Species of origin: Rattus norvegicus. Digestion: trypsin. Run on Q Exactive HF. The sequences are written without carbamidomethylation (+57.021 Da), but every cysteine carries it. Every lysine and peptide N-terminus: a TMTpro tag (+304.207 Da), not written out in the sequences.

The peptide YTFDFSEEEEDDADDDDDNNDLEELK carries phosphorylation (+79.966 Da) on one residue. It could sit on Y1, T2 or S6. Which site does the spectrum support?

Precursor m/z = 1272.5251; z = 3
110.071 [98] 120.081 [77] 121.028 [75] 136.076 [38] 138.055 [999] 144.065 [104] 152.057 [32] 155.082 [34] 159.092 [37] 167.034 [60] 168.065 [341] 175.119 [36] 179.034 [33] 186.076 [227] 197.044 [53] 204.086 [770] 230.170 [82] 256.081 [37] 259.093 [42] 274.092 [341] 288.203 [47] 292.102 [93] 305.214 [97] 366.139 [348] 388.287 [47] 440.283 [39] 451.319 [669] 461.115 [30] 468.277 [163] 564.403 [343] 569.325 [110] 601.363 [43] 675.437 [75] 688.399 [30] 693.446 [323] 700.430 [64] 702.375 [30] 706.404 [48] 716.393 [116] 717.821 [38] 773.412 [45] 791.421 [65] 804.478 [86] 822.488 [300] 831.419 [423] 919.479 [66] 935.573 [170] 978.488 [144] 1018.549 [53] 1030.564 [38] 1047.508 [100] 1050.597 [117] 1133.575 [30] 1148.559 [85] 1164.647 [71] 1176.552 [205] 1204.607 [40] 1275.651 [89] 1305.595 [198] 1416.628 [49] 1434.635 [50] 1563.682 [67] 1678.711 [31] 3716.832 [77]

Result: site S6, YTFDFS(+79.97)EEEEDDADDDDDNNDLEELK. With the modification on S6 there is a fit to b3 at 716.393, b4 at 831.419 and b5 at 978.488; with it on T2 there is not. When tested against b1 at 468.277, b4 at 831.419 and b5 at 978.488, the placement at S6 holds and the placement at Y1 does not.

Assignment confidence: 99%
Fragment assignments:
  120.081 immonium F
  136.076 immonium Y
  259.093 int(EE)
  305.214 intact tag
  440.283 a1
  451.319 y1
  461.115 int(DDDD)
  468.277 b1
  564.403 y2
  569.325 b2
  675.437 y3-18
  688.399 a3
  693.446 y3
  716.393 b3
  804.478 y4-18
  822.488 y4
  831.419 b4
  935.573 y5
  978.488 b5
  1047.508 b6-98
  1050.597 y6
  1164.647 y7
  1176.552 b7-98
  1305.595 b8-98
  1434.635 b9-98
  1563.682 b10-98
  1678.711 b11-98